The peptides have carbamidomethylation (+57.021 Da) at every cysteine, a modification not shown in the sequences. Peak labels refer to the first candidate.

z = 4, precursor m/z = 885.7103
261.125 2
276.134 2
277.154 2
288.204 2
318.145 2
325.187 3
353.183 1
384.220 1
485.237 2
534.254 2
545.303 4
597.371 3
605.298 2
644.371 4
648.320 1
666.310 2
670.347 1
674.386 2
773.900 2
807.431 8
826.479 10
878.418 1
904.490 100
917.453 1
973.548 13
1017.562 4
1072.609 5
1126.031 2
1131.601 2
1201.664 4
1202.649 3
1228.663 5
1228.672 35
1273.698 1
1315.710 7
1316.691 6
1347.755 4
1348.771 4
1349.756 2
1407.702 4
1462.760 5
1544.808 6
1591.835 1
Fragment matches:
288.204 → y2 +LR
545.303 → y4 +QE
644.371 → y5 +V
807.431 → y6 +Y
904.490 → y7 +P
1017.562 → y8 +I
1131.601 → y9 +N
1228.672 → y10 +P
1315.710 → y11 +S
1462.760 → y12 +F
597.371 → b5
826.479 → b7 +TQ
973.548 → b8 +F
1072.609 → b9 +V
1201.664 → b10 +E
1544.808 → b14
261.125 → int PY
276.134 → int QF
277.154 → int YL
325.187 → int PNI
534.254 → int YLEQ
ID: IRDVLTQFVEASNAYLEQFSPNIPYVQELR, 99%
Intensity explained: 82%
Backbone bonds with an ion: 16 of 29
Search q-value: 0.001
Stretches of unproven order: I1-L5, T6-Q7, A11-A14, Y15-Q18, Q27-E28, L29-R30

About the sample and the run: Sample organism: Danio rerio. Recorded for this sample: material: regenerating mandible tissue. The protease here was trypsin. Instrument | Q Exactive HF. Charge deconvolution was applied to those fragments whose charge was readable.